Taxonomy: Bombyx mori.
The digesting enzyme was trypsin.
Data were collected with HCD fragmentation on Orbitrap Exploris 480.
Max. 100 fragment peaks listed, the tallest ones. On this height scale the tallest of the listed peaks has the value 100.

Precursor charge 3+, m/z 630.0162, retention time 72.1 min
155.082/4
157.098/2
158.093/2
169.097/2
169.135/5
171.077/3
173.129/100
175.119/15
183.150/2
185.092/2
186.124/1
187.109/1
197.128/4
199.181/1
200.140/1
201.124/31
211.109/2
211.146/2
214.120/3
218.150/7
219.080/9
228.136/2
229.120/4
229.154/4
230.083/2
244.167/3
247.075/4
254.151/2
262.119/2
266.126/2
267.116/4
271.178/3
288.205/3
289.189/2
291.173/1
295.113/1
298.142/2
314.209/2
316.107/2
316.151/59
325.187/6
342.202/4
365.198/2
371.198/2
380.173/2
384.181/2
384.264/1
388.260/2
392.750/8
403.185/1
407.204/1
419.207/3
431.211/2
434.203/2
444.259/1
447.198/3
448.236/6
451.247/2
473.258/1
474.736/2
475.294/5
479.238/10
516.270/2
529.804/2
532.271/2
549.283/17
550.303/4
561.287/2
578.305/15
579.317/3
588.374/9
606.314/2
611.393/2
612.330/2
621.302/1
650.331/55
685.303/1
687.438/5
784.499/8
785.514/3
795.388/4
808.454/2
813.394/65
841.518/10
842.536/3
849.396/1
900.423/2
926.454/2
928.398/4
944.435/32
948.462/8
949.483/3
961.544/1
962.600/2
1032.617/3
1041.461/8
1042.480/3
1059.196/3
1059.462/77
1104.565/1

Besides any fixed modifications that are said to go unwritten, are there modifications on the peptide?
None to report.

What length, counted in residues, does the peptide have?
20 residues long.

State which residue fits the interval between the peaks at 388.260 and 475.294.
Taking the difference yields 87.034, in agreement with serine (S), residue mass 87.032.

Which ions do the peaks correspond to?
218.15 -> y2+ +AK; 289.19 -> y3+ +A; 388.26 -> y4+ +V; 475.29 -> y5+ +S; 588.37 -> y6+ +I; 687.44 -> y7+ +V; 784.50 -> y8+ +P; 392.75 -> y8++; 841.52 -> y9+ +G; 214.12 -> b2+ +VN; 479.24 -> b5+ +AGH; 578.31 -> b6+ +V; 948.46 -> b10+; 474.74 -> b10++; 1104.57 -> b12+ +VG; 200.14 -> y2-H2O+; 201.12 -> y2-NH3+; 271.18 -> y3-H2O+; 561.29 -> b6-NH3+; 186.12 -> a2+; 451.25 -> a5+

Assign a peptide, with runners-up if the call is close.
VNAGHVPGTDVGPVISVAAK (0.99)

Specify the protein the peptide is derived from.
Probable methylmalonate-semialdehyde/malonate-semialdehyde dehydrogenase [acylating], mitochondrial (A0A8R1WNM9), residues 333 to 352; it is shared, with other genes numbering 1.

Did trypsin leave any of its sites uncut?
Missed sites: 0.

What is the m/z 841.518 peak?
m/z 841.518 corresponds to y9+, i.e. the last 9 residues (GPVISVAAK), charge 1+.

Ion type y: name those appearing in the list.
y2, y3, y4, y5, y6, y7, y8 and y9.